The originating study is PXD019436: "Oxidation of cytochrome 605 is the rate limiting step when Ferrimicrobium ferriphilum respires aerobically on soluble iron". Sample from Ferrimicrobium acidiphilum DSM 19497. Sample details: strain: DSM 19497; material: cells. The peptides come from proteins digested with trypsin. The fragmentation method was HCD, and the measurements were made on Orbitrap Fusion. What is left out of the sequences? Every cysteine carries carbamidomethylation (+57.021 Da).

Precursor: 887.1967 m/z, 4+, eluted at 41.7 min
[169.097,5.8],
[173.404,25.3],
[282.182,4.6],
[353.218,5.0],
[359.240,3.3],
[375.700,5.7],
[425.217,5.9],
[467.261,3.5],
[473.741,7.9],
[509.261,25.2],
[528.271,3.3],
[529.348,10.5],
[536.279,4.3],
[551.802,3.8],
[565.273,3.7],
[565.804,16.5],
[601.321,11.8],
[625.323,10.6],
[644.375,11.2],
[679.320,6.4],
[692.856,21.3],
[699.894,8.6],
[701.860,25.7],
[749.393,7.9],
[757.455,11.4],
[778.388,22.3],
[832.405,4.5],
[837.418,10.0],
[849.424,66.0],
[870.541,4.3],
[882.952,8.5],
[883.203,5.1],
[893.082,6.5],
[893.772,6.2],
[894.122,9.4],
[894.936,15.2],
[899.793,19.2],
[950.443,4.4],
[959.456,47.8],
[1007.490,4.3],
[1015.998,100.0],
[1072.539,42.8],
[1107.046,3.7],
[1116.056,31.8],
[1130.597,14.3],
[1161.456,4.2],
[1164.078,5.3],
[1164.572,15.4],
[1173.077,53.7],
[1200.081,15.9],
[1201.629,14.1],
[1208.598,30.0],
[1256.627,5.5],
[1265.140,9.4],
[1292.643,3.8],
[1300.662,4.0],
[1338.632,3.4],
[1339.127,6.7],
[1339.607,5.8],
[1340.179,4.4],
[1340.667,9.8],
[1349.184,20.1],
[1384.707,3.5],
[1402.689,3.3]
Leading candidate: NLAHENVAPALANSILEDCDERNELLDAVLAR
Confidence: confident
Runners-up: none in contention
Modifications: only the fixed ones
Precursor error: -0.1 ppm
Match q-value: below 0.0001
Species: Ferrimicrobium acidiphilum
Measured neutral mass: 3544.758 Da
Order not shown by the fragments: N1-E5, C19-D20, E21-E24, A28-V29, L30-R32
Peak labels: y_17(2+) at 1016.00; b_8 at 849.42; y_20(2+) at 1173.08; y_16(2+) at 959.46; y_18(2+) at 1072.54; y_19(2+) at 1116.06; y_21(2+) at 1208.60; b_14(2+) at 701.86; b_10(2+) at 509.26; b_7 at 778.39; b_14-H2O(2+) at 692.86; y_24(2+) at 1349.18; y_24(3+) at 899.79; b_11(2+) at 565.80; y_21-NH3(2+) at 1200.08; y_20-NH3(2+) at 1164.57; y_15(2+) at 894.94; b_11 at 1130.60; b_12 at 1201.63; b_12(2+) at 601.32; y_7 at 757.46; y_6 at 644.38; y_5 at 529.35; y_14(2+) at 837.42; y_24-NH3(2+) at 1340.67; y_22(2+) at 1265.14; y_12(2+) at 699.89; precursor-NH3(4+) at 882.95; b_15-H2O(2+) at 749.39; b_9(2+) at 473.74; b_24(2+) 13C at 1339.13; b_6 at 679.32; b_8(2+) at 425.22; int(AP) at 169.10; y_22-NH3(2+) at 1256.63; y_20-H2O(2+) at 1164.08; precursor-NH3(4+) 13C at 883.20; int(APAL) at 353.22; int(PAL) at 282.18; b_8-NH3 at 832.41; y_16-H2O(2+) at 950.44; y_24-H2O(2+) at 1340.18; y_8 at 870.54; y_17-NH3(2+) at 1007.49; y_23(2+) at 1300.66; b_5 at 565.27; y_19-H2O(2+) at 1107.05; y_25(2+) at 1384.71; int(PALAN) at 467.26; b_24(2+) at 1338.63; y_3 at 359.24